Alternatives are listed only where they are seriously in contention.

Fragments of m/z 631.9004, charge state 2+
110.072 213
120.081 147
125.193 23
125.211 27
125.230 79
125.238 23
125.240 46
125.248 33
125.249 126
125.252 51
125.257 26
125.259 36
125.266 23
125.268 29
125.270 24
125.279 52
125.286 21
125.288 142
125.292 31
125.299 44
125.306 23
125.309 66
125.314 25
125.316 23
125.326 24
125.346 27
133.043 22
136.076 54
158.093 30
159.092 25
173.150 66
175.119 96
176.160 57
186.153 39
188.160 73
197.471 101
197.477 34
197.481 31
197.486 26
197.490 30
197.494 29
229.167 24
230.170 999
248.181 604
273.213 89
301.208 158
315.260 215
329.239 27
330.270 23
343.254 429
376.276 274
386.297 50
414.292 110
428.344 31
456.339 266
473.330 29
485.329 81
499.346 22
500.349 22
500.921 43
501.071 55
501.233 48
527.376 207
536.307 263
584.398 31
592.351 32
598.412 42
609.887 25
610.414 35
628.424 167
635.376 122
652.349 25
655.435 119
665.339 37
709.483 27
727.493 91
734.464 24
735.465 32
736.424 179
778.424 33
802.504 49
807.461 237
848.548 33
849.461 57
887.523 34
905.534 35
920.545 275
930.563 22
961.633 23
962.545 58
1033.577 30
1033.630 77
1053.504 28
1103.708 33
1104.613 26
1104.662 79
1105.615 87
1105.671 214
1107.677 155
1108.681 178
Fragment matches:
| m/z | ion |
|---|---|
| 376.276 | y1 |
| 536.307 | y2 |
| 635.376 | y3 |
| 736.424 | y4 |
| 807.461 | y5 |
| 920.545 | y6 |
| 343.254 | b1 |
| 456.339 | b2 |
| 527.376 | b3 |
| 628.424 | b4 |
| 727.493 | b5 |
| 887.523 | b6 |
| 610.414 | b4-H2O |
| 709.483 | b5-H2O |
| 315.260 | a1 |
| 428.344 | a2 |
| 133.043 | imm. C(cam) |
| 230.170 | tag ion |
Top candidate: (tmt)-LLATVC(cam)K(tmt)
Chance of being right: 99%
Modified residues: a TMT 6/10/11-plex tag on the N-terminus, carbamidomethylation on C6 and a TMT 6/10/11-plex tag on K7
Precursor mass error: +2.3 ppm
From protein: Coronin (CORO7, A0A8C5BYU2)
Measured neutral mass: 1261.786 Da
Order taken from the database: none

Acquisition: Sample source (organism): Gadus morhua. Juvenile male Atlantic cod were injected with the Ppar agonists WY-14,643 or GW501516 at low and high dose, or with solvent control. Liver proteomics with TMT 10-plex labelling was used to study effects on lipid metabolism. Liver lysed in urea, trypsin digested, TMT 10-plex labelled, high-pH reversed-phase fractionated into 8 fractions, 2-hour nano-LC gradient, Q Exactive HF. Experimental condition: material: liver. Digestion was done with trypsin. Fragmentation was carried out by HCD.